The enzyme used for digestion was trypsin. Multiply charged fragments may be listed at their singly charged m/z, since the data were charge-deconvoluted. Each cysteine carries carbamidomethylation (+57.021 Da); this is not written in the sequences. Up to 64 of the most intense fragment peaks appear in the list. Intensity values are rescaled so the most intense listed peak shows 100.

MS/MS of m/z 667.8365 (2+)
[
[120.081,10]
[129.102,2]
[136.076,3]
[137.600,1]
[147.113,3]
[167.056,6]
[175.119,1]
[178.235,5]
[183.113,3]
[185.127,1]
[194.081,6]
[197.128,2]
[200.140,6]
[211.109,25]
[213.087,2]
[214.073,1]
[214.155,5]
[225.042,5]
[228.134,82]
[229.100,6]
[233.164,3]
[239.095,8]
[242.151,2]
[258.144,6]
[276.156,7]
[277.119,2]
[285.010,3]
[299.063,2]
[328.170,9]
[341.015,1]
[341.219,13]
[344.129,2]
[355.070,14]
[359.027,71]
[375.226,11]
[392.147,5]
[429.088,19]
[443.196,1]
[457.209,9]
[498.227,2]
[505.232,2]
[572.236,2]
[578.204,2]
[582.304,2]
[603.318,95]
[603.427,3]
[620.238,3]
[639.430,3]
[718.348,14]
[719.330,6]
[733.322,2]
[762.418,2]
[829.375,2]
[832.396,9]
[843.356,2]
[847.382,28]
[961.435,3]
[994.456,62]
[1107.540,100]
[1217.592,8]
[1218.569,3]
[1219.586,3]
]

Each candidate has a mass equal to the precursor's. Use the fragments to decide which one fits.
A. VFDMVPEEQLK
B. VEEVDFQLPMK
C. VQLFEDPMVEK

C; VQLFEDPMVEK.

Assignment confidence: 0.99
Marked peaks: 1107.54 y9; 603.32 y5; 228.13 b2; 994.46 y8; 847.38 y7; 211.11 b2-NH3; 718.35 y6; 341.22 b3; 375.23 y3; 120.08 imm F; 457.21 int(PMVE); 328.17 int(PMV); 1217.59 y10-H2O; 276.16 y2; 200.14 a2; 229.10 int(PM); 258.14 y2-H2O; 214.16 int(QL-CO); 392.15 int(FED); 147.11 y1; 1218.57 y10-NH3; 129.10 y1-H2O; 505.23 int(LFED); 344.13 int(DPM); 829.38 y7-H2O; 213.09 int(DP); 277.12 int(FE); 242.15 int(QL); 443.20 int(DPMV)